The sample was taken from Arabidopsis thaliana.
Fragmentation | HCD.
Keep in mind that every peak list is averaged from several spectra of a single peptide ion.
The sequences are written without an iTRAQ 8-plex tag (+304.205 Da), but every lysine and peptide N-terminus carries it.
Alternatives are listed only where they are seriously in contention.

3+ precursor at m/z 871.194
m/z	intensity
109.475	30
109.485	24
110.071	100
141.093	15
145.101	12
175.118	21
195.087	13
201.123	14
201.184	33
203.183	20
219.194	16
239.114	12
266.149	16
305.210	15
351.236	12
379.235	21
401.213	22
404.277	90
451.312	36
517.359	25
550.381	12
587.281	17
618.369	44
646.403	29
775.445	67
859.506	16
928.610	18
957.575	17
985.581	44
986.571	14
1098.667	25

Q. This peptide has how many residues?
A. Residues: 18.

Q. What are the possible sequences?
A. VIEEPLIHTFSLPPALVK
Assignment confidence: 99%
Competing matches: none

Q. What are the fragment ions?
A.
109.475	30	n/a
109.485	24	n/a
110.071	100	H immonium
141.093	15	n/a
145.101	12	n/a
175.118	21	n/a
195.087	13	n/a
201.123	14	internal SL
201.184	33	n/a
203.183	20	n/a
219.194	16	n/a
239.114	12	internal HT
266.149	16	internal PPA
305.210	15	intact tag
351.236	12	n/a
379.235	21	internal LPPA
401.213	22	n/a
404.277	90	b1+
451.312	36	y1+
517.359	25	b2+
550.381	12	y2+
587.281	17	n/a
618.369	44	b8++
646.403	29	b3+
775.445	67	b4+
859.506	16	n/a
928.610	18	y6+
957.575	17	a6+
985.581	44	b6+
986.571	14	b6+ M+1
1098.667	25	b7+